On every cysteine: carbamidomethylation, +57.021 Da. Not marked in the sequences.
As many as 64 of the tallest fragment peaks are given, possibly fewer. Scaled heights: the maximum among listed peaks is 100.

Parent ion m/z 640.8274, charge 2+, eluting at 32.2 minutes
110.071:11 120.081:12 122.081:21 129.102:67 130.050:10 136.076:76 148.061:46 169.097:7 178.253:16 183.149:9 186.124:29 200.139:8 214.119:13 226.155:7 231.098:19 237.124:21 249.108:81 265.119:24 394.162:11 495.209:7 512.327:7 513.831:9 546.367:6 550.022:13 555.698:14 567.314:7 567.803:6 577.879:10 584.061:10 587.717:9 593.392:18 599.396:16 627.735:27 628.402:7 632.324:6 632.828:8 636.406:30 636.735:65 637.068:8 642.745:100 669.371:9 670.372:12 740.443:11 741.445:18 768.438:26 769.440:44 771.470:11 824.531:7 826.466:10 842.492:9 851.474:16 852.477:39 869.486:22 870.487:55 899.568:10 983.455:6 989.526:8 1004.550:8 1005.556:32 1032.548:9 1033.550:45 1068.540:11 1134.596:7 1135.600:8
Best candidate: NVIRDAVTYTE
How sure: high, 99%
Precursor mass error: -0.5 ppm; Explained intensity: 30%; Bonds covered: 6 of 10; Source protein: Histone H4 (H4C1, P62805); Residues: 65-75; Protein's organism: Homo sapiens; Order not shown by the fragments: N1-V2, I3-A6
Annotated peaks:
y1-H2O: 130.050
immonium Y: 136.076
y1: 148.061
a2: 186.124
b2: 214.119
y2-H2O: 231.098
y2: 249.108
y3-H2O: 394.162
y4-H2O: 495.209
b6: 669.371
a7: 740.443
b7: 768.438
b8-H2O: 851.474
b8: 869.486
a9: 1004.550
b9: 1032.548

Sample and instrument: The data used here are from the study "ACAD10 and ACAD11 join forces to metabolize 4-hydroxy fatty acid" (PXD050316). Sample: Homo sapiens. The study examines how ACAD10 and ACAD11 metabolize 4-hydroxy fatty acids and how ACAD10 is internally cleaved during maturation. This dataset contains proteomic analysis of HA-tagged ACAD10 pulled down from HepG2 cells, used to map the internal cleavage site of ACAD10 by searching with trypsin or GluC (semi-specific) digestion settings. Sample conditions: material: cell lysate affinity pull-down; extract: anti-HA pull-down. The sample was digested using Glu-C. Precursors were fragmented using HCD; instrument: Orbitrap Fusion Lumos.